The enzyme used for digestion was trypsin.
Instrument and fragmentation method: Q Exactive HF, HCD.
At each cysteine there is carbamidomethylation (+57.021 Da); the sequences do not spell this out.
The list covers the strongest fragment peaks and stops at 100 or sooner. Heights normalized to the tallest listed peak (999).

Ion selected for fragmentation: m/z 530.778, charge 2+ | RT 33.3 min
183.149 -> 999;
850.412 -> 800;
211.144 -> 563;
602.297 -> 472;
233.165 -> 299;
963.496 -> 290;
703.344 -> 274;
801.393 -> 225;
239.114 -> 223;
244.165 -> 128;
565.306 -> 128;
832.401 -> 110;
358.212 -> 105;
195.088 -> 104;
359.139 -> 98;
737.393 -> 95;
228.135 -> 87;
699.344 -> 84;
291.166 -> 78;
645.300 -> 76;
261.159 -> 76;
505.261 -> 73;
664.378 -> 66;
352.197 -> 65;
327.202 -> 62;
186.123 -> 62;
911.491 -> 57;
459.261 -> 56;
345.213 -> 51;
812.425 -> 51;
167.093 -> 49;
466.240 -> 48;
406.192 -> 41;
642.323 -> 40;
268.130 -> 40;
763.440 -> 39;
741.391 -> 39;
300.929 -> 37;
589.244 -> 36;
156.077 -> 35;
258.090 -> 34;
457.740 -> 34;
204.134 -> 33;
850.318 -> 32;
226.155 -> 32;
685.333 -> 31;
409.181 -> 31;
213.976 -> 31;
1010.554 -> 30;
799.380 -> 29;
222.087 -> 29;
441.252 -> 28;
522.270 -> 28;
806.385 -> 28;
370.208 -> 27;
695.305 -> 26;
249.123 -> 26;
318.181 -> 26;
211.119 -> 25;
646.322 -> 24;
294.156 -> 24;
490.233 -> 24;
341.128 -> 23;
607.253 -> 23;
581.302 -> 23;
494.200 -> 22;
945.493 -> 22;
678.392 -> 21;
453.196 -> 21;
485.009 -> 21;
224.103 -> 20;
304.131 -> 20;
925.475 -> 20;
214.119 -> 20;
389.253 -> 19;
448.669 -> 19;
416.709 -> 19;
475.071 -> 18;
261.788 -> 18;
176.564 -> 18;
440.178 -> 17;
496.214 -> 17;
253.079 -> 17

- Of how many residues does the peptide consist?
  Peptide length = 9 residues.

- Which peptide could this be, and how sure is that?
    PLFTPCTPK, very high

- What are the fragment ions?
  183.149: a2
211.144: b2
226.155: y2-18
233.165: internal-LF-28
244.165: y2
249.123: internal-FT
258.090: internal-PC
261.159: internal-LF
327.202: y3-18
341.128: internal-TPC-18
345.213: y3
358.212: b3
359.139: internal-TPC
416.709: y7-18^2
441.252: b4-18
459.261: b4
522.270: prec-17^2
602.297: y5
685.333: y6-18
703.344: y6
799.380: b7-18
832.401: y7-18
850.412: y7
945.493: y8-18
963.496: y8

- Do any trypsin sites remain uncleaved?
  No.

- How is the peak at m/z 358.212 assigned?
  The ion b3 accounts for m/z 358.212: the first 3 residues (PLF), charge 1+.